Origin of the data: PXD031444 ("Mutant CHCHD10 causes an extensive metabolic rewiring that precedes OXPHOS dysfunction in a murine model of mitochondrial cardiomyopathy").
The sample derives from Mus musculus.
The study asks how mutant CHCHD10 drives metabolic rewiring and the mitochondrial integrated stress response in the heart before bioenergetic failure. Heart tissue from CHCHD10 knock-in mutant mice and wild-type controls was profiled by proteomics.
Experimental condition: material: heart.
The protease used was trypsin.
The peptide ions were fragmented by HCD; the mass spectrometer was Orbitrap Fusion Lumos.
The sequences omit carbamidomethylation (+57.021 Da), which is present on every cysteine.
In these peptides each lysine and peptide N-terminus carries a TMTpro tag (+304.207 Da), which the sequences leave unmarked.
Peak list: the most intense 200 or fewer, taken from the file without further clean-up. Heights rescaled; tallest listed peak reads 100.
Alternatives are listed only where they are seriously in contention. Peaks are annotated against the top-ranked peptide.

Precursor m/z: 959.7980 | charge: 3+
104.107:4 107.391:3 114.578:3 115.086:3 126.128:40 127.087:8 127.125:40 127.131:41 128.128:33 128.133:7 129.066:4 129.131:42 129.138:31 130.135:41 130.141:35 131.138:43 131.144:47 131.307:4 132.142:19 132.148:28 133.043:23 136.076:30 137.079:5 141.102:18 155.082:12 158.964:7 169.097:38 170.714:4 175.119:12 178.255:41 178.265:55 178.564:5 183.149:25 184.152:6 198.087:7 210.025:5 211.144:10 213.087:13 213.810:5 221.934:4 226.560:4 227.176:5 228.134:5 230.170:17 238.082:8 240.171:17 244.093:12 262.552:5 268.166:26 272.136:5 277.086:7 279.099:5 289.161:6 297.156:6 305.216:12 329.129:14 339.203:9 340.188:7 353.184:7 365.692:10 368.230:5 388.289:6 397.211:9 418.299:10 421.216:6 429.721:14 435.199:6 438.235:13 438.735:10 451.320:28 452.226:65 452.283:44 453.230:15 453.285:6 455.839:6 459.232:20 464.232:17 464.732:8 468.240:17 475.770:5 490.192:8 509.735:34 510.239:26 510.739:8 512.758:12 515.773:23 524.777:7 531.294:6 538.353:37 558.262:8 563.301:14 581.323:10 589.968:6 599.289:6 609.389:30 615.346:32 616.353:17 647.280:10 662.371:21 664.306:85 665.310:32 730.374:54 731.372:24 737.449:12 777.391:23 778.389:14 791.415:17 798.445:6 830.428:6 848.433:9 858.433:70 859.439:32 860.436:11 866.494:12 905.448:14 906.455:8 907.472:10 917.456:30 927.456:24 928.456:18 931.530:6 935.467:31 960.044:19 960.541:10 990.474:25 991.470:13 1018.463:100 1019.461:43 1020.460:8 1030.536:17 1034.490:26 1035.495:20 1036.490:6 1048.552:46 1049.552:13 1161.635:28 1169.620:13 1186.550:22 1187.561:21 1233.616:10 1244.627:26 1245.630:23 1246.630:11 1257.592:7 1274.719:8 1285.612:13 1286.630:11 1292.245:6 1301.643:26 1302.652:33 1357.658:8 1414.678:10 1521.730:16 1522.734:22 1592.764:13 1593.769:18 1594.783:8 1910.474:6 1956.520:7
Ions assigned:
* 175.119 = y1 +R
* 289.161 = y2 +N
* 452.226 = y3 +Y
* 664.306 = y5 +PD
* 777.391 = y6 +L
* 905.448 = y7 +Q
* 1034.490 = y8 +E
* 1244.627 = y10 +PI
* 1301.643 = y11 +G
* 1521.730 = y13 +GY
* 1592.764 = y14 +A
* 452.283 = b1 +F
* 615.346 = b2 +Y
* 730.374 = b3 +D
* 858.433 = b4 +Q
* 1018.463 = b5 +C
* 1186.550 = b7 +PA
* 1285.612 = b8 +V
* 272.136 = y2-NH3
* 435.199 = y3-NH3
* 647.280 = y5-NH3
* 990.474 = a5
* 228.134 = int(VAG)
* 268.166 = int(PAV)
* 329.129 = int(CPA)
* 339.203 = int(QLP)
* 340.188 = int(PIE)
* 397.211 = int(GPIE)
* 490.192 = int(PDYN)
* 133.043 = C(cam) immonium
* 136.076 = Y immonium
* 305.216 = tag ion
* 126.128 = reporter
* 127.125 = reporter
* 127.131 = reporter
* 128.128 = reporter
* 128.133 = reporter
* 129.131 = reporter
* 129.138 = reporter
* 130.135 = reporter
* 130.141 = reporter
* 131.138 = reporter
* 131.144 = reporter
* 132.142 = reporter
* 132.148 = reporter
* 137.079 = Y immonium iso1
* 453.230 = y3 iso1
* 453.285 = b1 iso1
* 616.353 = b2 iso1
* 665.310 = y5 iso1
* 731.372 = b3 iso1
* 778.389 = y6 iso1
* 859.439 = b4 iso1
* 860.436 = b4 iso2
* 906.455 = y7 iso1
* 991.470 = a5 iso1
* 1019.461 = b5 iso1
* 1020.460 = b5 iso2
* 1035.495 = y8 iso1
* 1036.490 = y8 iso2
* 1187.561 = b7 iso1
* 1245.630 = y10 iso1
* 1246.630 = y10 iso2
* 1302.652 = y11 iso1
* 1522.734 = y13 iso1
* 1593.769 = y14 iso1
* 1594.783 = y14 iso2
Candidate: FYDQCPAVAGYGPIEQLPDYNR - 0.99
Mods: only the fixed ones; Molecular formula: C124[13C]7H190N30[15N]2O39S; Mass error: -1.5 ppm; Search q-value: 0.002; Protein: Cytochrome b-c1 complex subunit 1, mitochondrial (Uqcrc1, Q9CZ13); Protein's organism: Mus musculus; Peptide ends: one end was not made by the enzyme; Order taken from the database: P6-A7, G10-Y11, P13-I14, P18-D19